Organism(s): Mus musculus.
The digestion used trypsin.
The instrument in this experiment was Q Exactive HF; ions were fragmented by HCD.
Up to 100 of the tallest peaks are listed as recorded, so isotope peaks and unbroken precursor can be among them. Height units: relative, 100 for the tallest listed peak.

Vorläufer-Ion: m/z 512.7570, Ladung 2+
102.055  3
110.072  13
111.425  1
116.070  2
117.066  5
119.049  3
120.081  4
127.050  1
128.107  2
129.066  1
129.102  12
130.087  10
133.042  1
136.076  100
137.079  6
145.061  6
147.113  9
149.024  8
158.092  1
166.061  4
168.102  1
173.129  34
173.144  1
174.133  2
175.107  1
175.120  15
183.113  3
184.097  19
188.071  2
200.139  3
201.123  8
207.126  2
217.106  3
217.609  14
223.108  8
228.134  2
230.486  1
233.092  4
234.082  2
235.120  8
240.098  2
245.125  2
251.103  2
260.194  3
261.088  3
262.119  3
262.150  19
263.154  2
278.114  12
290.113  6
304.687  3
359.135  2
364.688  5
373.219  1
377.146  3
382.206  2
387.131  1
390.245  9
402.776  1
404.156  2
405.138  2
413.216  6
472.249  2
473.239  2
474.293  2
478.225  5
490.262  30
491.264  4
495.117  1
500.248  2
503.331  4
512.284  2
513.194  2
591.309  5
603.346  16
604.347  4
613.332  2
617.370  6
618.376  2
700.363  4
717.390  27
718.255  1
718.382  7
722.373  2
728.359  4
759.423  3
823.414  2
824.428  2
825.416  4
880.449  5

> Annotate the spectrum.
175.120 is y1, 262.150 is y2, 490.262 is y3, 603.346 is y4, 717.390 is y5, 880.449 is y6, 145.061 is b2, 158.092 is y1-NH3, 245.125 is y2-NH3, 472.249 is y3-H2O, 473.239 is y3-NH3, 700.363 is y5-NH3, 127.050 is b2-H2O, 290.113 is b3-H2O, 404.156 is b4-H2O, 405.138 is b4-NH3, 117.066 is a2, 200.139 is internal NI-CO, 223.108 is internal SY-CO, 228.134 is internal NI, 233.092 is internal SY-H2O, 251.103 is internal SY, 278.114 is internal YN, 136.076 is immonium Y, 137.079 is immonium Y iso1, 263.154 is y2 iso1, 491.264 is y3 iso1, 604.347 is y4 iso1

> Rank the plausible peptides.
1) GSYNIK[Succinyl]SR (0.99)

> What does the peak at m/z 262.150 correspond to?
Ion y2 is the peak at m/z 262.150: the last 2 residues (SR), charge 1+.

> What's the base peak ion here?
The ion at m/z 136.076 is immonium Y, corresponding to the immonium ion of tyrosine.

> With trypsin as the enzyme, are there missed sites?
None present.